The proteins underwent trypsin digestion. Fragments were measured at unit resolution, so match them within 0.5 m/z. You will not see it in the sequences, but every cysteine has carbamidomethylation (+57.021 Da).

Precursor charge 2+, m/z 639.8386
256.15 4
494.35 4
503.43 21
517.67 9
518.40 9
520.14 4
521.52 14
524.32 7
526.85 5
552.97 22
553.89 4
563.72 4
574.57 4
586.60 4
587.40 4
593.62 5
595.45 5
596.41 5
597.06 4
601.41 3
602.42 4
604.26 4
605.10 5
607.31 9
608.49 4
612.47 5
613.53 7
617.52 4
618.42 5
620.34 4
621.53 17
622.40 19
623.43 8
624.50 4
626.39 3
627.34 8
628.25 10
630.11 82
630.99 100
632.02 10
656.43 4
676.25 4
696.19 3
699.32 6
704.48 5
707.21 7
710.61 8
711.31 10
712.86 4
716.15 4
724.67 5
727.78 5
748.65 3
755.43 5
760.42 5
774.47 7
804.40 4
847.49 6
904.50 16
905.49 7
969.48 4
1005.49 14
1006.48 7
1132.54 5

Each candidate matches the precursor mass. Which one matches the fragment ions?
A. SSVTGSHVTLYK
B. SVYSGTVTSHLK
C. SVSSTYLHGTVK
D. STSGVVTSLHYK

The answer is A. Matched b and y ions per candidate: 13 for A, 4 for B, 5 for C and 6 for D.

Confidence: secure
Peak assignments: 256.15 (b3-H2O+) | 503.43 (y9++) | 524.32 (y4+) | 552.97 (y10++) | 628.25 (a7+) | 630.99 (precursor-H2O++) | 656.43 (b7+) | 755.43 (b8+) | 760.42 (y6+) | 847.49 (y7+) | 904.50 (y8+) | 905.49 (y8+ M+1) | 969.48 (b10+) | 1005.49 (y9+) | 1006.48 (y9+ M+1) | 1132.54 (b11+)